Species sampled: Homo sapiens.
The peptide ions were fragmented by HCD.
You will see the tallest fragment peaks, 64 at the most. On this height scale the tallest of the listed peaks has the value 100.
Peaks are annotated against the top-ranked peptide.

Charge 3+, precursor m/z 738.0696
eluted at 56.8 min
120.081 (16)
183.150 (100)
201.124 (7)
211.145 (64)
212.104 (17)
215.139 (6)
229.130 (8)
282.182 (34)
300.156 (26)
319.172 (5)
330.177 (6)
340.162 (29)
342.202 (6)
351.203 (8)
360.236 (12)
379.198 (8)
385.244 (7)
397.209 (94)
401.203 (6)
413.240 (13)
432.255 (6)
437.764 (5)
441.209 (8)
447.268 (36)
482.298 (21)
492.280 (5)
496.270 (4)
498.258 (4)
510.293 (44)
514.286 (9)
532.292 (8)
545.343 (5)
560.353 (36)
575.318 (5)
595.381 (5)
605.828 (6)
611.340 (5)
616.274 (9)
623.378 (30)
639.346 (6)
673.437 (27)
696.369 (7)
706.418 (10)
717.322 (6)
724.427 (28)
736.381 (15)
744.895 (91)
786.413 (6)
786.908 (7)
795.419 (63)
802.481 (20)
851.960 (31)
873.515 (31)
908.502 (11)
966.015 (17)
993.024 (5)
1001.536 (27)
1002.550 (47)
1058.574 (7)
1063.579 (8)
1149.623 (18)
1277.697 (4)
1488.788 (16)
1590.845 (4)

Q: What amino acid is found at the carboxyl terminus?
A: Lysine, written K.

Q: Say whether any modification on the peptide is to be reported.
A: Modifications to report: none.

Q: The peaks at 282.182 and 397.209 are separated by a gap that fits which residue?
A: Gap of 115.027 observed, consistent with residue mass 115.027 for aspartate (D).

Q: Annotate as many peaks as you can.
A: y3 +GRK 360.236, y4 +S 447.268, y5 +L 560.353, y6 +L 673.437, y7 +E 802.481, y8 +A 873.515, y9 +E 1002.550, y10 +F 1149.623, y10++ 575.318, y11 +Q 1277.697, y11++ 639.346, y12++ +N 696.369, y13 +P 1488.788, y13++ 744.895, y14++ +T 795.419, y15++ +I 851.960, y16++ +I 908.502, y17++ +D 966.015, y18++ +A 1001.536, b2 +PL 211.145, b3 +A 282.182, b4 +D 397.209, b5 +I 510.293, b6 +I 623.378, b7 +T 724.427, b10 +PNQ 1063.579, y13-NH3++ 736.381, y14-H2O++ 786.413, y14-NH3++ 786.908, y18-NH3++ 993.024, b4-H2O 379.198, b5-H2O 492.280, b7-H2O 706.418, a2 183.150, a5 482.298, a6 595.381, internal LS 201.124, internal PN 212.104, internal IT 215.139, internal LAD 300.156, internal PNQ 340.162, internal DII 342.202, internal LADI 413.240, internal TPNQ 441.209, internal PNQFE 616.274, F immonium 120.081

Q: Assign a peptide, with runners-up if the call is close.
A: PLADIITPNQFEAELLSGRK, 99%

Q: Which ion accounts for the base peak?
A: At m/z 183.150: a2, corresponding to the first 2 residues (PL), charge 1+, minus CO.

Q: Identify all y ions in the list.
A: y3, y4, y5, y6, y7, y8, y9, y10, y11, y12, y13, y14, y15, y16, y17 and y18.

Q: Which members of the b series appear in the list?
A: b2, b3, b4, b5, b6, b7 and b10.

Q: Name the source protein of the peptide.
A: Pyridoxal kinase (PDXK, O00764), residues 142 to 161.